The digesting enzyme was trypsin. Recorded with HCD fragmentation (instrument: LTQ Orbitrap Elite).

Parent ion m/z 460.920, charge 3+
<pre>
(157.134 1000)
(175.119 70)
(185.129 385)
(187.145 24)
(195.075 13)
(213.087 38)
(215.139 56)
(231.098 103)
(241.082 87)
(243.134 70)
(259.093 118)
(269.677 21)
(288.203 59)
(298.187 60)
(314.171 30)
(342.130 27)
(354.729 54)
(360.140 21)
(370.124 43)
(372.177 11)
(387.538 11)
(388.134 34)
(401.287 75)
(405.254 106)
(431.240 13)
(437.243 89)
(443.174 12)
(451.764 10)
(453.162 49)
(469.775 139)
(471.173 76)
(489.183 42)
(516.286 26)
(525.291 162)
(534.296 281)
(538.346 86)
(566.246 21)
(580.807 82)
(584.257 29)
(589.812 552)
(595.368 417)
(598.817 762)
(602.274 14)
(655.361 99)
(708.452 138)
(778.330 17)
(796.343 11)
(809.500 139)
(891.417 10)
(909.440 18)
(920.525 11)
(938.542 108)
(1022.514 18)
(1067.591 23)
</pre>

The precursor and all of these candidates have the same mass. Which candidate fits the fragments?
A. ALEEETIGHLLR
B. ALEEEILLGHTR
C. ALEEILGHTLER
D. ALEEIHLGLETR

A, i.e. ALEEETIGHLLR. b and y ions matched in the spectrum: 19 for A, 11 for B, 9 for C and 9 for D.

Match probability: 0.99
Fragment annotation: 175.12 is y1, 288.20 is y2, 401.29 is y3, 538.35 is y4, 269.68 is y4++, 595.37 is y5, 298.19 is y5++, 708.45 is y6, 354.73 is y6++, 809.50 is y7, 405.25 is y7++, 938.54 is y8, 469.78 is y8++, 1067.59 is y9, 534.30 is y9++, 598.82 is y10++, 655.36 is y11++, 437.24 is y11+++, 185.13 is b2, 314.17 is b3, 920.53 is y8-H2O, 525.29 is y9-H2O++, 589.81 is y10-H2O++, 157.13 is a2, 187.15 is internal TI-CO, 213.09 is internal ET-H2O, 215.14 is internal TI, 231.10 is internal ET, 241.08 is internal EE-H2O, 243.13 is internal LE, 259.09 is internal EE, 342.13 is internal EET-H2O, 360.14 is internal EET, 370.12 is internal EEE-H2O, 372.18 is internal LEE, 388.13 is internal EEE, 489.18 is internal EEET